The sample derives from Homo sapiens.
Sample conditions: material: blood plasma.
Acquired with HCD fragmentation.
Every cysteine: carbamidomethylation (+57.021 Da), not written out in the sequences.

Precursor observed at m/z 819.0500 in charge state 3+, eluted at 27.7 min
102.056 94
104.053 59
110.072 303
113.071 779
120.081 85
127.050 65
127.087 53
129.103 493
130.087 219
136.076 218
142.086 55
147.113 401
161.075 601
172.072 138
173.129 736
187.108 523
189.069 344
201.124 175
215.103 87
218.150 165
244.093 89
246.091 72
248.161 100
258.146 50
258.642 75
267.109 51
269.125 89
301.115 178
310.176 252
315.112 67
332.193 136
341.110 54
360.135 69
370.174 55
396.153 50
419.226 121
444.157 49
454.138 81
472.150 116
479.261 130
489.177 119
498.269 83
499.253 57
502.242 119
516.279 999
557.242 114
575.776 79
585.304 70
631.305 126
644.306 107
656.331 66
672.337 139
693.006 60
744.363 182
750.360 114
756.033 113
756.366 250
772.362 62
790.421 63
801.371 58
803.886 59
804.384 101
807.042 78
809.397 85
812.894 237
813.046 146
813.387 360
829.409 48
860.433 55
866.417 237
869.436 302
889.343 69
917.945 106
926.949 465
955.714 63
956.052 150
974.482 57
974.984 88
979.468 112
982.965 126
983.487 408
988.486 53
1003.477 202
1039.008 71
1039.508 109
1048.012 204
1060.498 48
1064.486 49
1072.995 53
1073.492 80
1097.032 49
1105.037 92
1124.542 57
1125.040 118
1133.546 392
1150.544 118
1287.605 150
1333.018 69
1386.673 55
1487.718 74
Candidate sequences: {"[Acetyl]-M[Oxidation]GNEIDLHTVHFHGHSFQYK": "almost certain"}
Modifications: acetylation on the N-terminus and oxidation on M1; Chemical formula: C110H155N31O32S; Matched intensity: 58%; Bonds covered: 18 of 19; Source protein: Ceruloplasmin (CP, P00450); Protein positions: 987-1006; Protein's organism: Homo sapiens
Fragment matches: int. TV-CO = 173.129, y1-H2O = 129.103, y15++ = 926.949, y16++ = 983.487, y1 = 147.113, y19++ = 1133.546, p-H2O+++ isotope = 813.387, imm. H = 110.072, y14++ = 869.436, y2 = 310.176, y19+++ isotope = 756.366, y7 = 866.417, y13++ = 812.894, y1-NH3 = 130.087, imm. Y = 136.076, y17++ = 1048.012, y8 = 1003.477, y12++ = 744.363, int. GNE = 301.115, int. TV = 201.124, y10 = 1287.605, p-H2O+++ = 813.046, y5 = 672.337, int. GN = 172.072, int. IDLH = 479.261, y8++ = 502.242, y9 = 1150.544, y19-NH3++ = 1125.040, b4-H2O = 472.150, y19+++ = 756.033, y17-NH3++ = 1039.508, y10++ = 644.306, y15-H2O++ = 917.945, y13-NH3++ = 804.384, imm. E = 102.056, y18++ = 1105.037, int. NE = 244.093, y16-NH3++ = 974.984, y6 = 809.397, imm. F = 120.081, b18++ = 1073.492, y9++ = 575.776, y12 = 1487.718, y17-H2O++ = 1039.008, y4 = 585.304, imm. M = 104.053, y13-H2O++ = 803.886, y19-H2O++ = 1124.542, y16-H2O++ = 974.482, y14-H2O++ = 860.433, y11 = 1386.673, b18-H2O++ = 1064.486